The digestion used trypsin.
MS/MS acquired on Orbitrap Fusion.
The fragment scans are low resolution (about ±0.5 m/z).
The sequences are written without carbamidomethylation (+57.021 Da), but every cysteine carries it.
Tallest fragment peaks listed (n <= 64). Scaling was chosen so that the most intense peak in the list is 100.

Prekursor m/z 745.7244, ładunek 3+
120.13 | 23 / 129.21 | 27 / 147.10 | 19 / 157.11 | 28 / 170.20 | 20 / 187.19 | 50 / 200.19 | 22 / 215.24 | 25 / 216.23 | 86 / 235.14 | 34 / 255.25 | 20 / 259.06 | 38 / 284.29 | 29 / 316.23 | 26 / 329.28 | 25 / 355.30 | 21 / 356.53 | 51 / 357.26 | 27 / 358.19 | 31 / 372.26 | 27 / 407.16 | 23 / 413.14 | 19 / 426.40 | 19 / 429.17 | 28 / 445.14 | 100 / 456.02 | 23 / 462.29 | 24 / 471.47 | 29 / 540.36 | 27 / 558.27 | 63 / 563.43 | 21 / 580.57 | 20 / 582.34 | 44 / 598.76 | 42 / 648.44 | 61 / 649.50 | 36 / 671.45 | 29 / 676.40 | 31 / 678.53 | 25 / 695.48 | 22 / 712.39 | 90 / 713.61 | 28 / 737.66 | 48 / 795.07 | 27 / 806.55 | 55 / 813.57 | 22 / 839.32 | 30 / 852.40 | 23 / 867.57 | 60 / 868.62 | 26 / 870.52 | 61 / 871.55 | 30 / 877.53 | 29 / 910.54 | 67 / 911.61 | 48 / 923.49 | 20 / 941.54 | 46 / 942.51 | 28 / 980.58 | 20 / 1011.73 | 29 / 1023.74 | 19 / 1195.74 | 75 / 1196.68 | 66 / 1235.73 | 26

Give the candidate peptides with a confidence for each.
TNIPHIYAIGDVAGTPM(ox)LAHK [0.99]

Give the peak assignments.
y1-H2O (129.21), y1 (147.10), b2 (216.23), y2 (284.29), b3 (329.28), y3 (355.30), b4 (426.40), b8^2 (456.02), y9^2 (471.47), b5 (563.43), b11^2 (598.76), b6 (676.40), y6-NH3 (695.48), y6 (712.39), y7 (813.57), y8-H2O (852.40), y8 (870.52), y8 M+1 (871.55), b8 (910.54), b8 M+1 (911.61), y9-H2O (923.49), y9 (941.54), y9 M+1 (942.51), b9 (1023.74), b11 (1195.74), b11 M+1 (1196.68)

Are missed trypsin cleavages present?
Missed sites: 0.

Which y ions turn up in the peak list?
y1, y2, y3, y6, y7, y8 and y9.

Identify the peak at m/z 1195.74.
m/z 1195.74 is identified as b11, representing the first 11 residues (TNIPHIYAIGD), charge 1+.